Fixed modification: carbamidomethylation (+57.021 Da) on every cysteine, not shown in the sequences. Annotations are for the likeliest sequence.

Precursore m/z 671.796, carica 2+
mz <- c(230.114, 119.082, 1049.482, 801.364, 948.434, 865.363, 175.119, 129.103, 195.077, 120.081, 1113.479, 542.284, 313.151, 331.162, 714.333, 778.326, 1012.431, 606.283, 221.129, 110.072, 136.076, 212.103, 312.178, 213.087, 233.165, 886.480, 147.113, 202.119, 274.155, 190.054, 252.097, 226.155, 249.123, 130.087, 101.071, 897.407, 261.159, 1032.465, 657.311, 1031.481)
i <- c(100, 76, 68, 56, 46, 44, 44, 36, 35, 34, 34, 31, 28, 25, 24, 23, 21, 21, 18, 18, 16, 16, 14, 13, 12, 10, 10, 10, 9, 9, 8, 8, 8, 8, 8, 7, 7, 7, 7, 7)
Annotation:
175.119	y1 +R
312.178	y2 +H
606.283	y4 +FM(ox)
778.326	y6 +GD
865.363	y7 +S
1012.431	y8 +F
1113.479	y9 +T
230.114	b2 +TQ
331.162	b3 +T
542.284	y4-CH4SO
657.311	y5-CH4SO
714.333	y6-CH4SO
801.364	y7-CH4SO
948.434	y8-CH4SO
1049.482	y9-CH4SO
212.103	b2-H2O
213.087	b2-NH3
313.151	b3-H2O
202.119	a2
221.129	TF-CO internal
249.123	TF internal
101.071	imm(Q)
110.072	imm(H)
120.081	imm(F)
Peptide matches: {"TQTFSGDFM(ox)HR": "very high, 99%"}
Mods: oxidation on M9 | Formula: C57H83N17O19S | Monoisotopic mass: 1341.5772 Da | Matched intensity: 73% | Cleavages seen: 7 of 10 | Order not fixed by the main ion series: T1-Q2, G6-D7, F8-M9

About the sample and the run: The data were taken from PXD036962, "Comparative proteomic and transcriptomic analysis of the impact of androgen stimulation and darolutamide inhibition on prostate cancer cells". The sample derives from Homo sapiens. Experimental condition: strain: VCaP; material: prostate cancer cell line. Proteolytic enzyme: trypsin. Instrument: Q Exactive Plus, HCD.